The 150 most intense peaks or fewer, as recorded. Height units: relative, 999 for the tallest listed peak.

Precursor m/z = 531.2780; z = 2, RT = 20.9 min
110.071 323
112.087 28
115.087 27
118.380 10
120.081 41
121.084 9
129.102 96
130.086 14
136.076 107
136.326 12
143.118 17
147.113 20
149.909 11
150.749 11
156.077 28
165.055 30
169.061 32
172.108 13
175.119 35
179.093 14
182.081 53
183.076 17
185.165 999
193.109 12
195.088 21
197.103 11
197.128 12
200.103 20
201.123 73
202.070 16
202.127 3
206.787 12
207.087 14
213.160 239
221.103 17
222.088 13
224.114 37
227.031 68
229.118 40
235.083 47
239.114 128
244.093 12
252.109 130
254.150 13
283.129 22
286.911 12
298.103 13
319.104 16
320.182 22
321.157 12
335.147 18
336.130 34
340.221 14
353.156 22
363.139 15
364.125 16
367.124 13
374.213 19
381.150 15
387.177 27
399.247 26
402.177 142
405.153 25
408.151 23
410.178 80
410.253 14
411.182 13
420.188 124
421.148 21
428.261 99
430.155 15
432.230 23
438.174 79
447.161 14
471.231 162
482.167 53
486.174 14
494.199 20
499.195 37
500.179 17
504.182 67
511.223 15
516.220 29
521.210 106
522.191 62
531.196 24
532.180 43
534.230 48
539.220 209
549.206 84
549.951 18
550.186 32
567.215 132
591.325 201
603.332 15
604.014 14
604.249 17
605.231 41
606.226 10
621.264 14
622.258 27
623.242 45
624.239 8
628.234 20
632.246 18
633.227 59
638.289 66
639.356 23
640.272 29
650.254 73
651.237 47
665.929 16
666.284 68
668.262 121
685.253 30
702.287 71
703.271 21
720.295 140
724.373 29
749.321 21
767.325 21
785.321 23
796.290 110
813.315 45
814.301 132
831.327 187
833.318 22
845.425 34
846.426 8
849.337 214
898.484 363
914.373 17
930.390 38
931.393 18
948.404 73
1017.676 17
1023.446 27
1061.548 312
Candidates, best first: {"AQRDPVGRY": "85%"}
Molecular formula: C45H72N16O14
Mass error: +0.1 ppm
Intensity explained: 13%
Bond coverage: 4 of 8
Protein match: Latent-transforming growth factor beta-binding protein 2 (LTBP2, Q14767)
Protein positions: 35-43
Species: Homo sapiens
Order not shown by the fragments: A1-Q2, R3-D4, P5-G7
Fragment annotation: R-NH3 immonium (112.087), Y immonium (136.076), a(2) (172.108), y(1) (182.081), b(2)-NH3 (183.076), b(2) (200.103), y(2)-NH3 (321.157), b(8)-NH3^2+ (432.230), b(4) (471.231), y(5) (591.325), b(7) (724.373), y(7)-NH3 (845.425), y(7)-NH3 13C (846.426), precursor (1061.548)
Probably co-isolated: IVEGENHTY, charge 2, m/z 531.25; its peaks: b(2) (213.160), y(2) (283.129), y(3) (420.188), y(4) (534.230), y(6) (720.295), y(7) (849.337), y(8) (948.404)

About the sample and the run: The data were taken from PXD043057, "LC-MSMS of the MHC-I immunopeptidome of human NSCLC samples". Sample: Homo sapiens. Conditions of this sample: material: lung tumor tissue; clinical group: non-small cell lung carcinoma; extract: MHC class I immunoprecipitation (W6/32), eluted peptides. The peptides were not produced by a protease digestion step. Source instrument: orbitrap.